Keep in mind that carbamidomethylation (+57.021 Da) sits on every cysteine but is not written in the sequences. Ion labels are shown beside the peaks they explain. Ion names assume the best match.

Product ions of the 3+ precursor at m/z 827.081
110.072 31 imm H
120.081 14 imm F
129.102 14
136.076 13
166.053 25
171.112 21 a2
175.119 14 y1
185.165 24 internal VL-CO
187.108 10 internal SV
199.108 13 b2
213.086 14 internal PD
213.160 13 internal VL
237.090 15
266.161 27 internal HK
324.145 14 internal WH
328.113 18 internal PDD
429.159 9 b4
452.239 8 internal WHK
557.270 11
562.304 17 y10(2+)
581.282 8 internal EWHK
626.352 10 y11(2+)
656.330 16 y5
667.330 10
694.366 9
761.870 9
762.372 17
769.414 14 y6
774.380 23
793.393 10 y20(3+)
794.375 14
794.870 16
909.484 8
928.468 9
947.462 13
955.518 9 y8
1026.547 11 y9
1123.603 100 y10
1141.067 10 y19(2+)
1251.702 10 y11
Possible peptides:
#1 TPDDSFLEWHKPASVLHNMVR, 0.90
Molecular formula: C111H167N31O32S | Calculated monoisotopic mass: 2478.2114 Da | Matched intensity: 68% | Bond coverage: 10 of 20 | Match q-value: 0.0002 | Precursor neutral mass: 2478.221 Da

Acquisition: The proteins underwent trypsin digestion. Run on Q Exactive HF, fragmented with HCD.